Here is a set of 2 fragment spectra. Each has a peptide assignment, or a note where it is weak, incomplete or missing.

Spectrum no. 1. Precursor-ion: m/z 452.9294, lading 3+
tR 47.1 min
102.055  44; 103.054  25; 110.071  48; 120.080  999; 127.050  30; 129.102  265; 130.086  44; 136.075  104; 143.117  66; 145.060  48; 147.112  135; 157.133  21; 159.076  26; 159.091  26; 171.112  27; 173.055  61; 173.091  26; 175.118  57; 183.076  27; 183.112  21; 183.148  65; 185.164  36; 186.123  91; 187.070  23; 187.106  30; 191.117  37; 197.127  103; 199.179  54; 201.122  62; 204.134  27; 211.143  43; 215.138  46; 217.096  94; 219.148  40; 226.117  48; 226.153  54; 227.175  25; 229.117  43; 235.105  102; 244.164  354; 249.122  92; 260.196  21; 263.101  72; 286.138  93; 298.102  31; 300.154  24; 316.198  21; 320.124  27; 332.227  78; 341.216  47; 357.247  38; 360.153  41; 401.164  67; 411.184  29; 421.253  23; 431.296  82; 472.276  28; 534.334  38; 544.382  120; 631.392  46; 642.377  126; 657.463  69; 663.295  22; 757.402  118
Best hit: N(deam)GVEADLILVGKK (98%)
PTMs: deamidation on N1
Elemental formula: C60H105N15O20
Cleavages seen: 7 of 12
What each peak is:
129.102 → y1-H2O
147.112 → y1
544.382 → y5
431.296 → y4
332.227 → y3
657.463 → y6
401.164 → b4
173.055 → b2
145.060 → a2
102.055 → imm(E)
130.086 → y1-NH3

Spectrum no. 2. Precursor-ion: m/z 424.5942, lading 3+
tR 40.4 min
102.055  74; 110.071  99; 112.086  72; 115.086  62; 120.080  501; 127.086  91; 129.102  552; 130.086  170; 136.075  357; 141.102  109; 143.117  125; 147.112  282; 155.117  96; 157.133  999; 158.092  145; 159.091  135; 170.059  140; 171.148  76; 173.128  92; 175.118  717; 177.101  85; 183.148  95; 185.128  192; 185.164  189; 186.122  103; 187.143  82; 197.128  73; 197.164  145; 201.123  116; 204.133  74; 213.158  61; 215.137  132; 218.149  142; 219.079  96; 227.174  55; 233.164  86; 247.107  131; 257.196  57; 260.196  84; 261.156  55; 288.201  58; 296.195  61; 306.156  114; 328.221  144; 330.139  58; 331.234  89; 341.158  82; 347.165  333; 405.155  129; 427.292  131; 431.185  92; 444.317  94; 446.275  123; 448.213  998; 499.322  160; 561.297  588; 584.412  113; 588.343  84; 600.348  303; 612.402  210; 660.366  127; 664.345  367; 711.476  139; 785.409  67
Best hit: (cam)-KVTLLVITGDR (15%); or K(cam)VTLLVITGDR (10%)
These differ only in where the modification sits.
What each peak is, assuming the first:
448.213 → y4
175.118 → y1
561.297 → y5
347.165 → y3
612.402 → b5
499.322 → b4
158.092 → y1-NH3
328.221 → int TLL
711.476 → b6
427.292 → int VTLL
660.366 → y6
584.412 → a5
186.122 → b1
431.185 → y4-NH3
112.086 → imm(R-NH3)
330.139 → y3-NH3
257.196 → a2

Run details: Taxon: Phaeodactylum tricornutum. Conditions of this sample: material: cells. The digest was prepared with trypsin. Instrument used: Q Exactive Plus.